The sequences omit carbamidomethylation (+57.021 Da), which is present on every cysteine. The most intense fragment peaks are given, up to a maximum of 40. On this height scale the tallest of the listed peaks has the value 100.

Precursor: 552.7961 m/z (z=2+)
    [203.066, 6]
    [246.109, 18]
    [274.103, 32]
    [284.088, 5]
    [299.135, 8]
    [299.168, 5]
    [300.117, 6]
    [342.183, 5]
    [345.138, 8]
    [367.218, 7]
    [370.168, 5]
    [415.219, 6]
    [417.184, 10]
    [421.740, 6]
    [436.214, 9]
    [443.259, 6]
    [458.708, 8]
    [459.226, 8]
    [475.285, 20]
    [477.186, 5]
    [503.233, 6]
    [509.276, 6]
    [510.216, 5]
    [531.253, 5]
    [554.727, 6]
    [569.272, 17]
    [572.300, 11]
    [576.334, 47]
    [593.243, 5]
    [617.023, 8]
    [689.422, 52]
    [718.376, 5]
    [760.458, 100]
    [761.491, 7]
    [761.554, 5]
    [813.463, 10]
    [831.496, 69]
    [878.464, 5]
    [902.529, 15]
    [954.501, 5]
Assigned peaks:
203.066,b2
246.109,a3
274.103,b3
345.138,b4
443.259,y9-17^2
475.285,y4
509.276,y10^2
576.334,y5
689.422,y6
760.458,y7
831.496,y8
902.529,y9
Rank 1: SDAAALTNTLK
Confidence: 99%
Formula: C46H81N13O18 | Theoretical neutral mass: 1103.5823 Da | Mass error: -4.2 ppm | Backbone bonds with an ion: 7 of 10 | Precursor neutral mass: 1103.578 Da

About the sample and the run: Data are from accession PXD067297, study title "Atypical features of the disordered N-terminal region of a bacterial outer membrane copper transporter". The analysed material came from Caulobacter vibrioides NA1000. Recorded for this sample: strain: NA1000; medium: PYE. Digestion enzyme: trypsin. MS instrument: timsTOF Pro.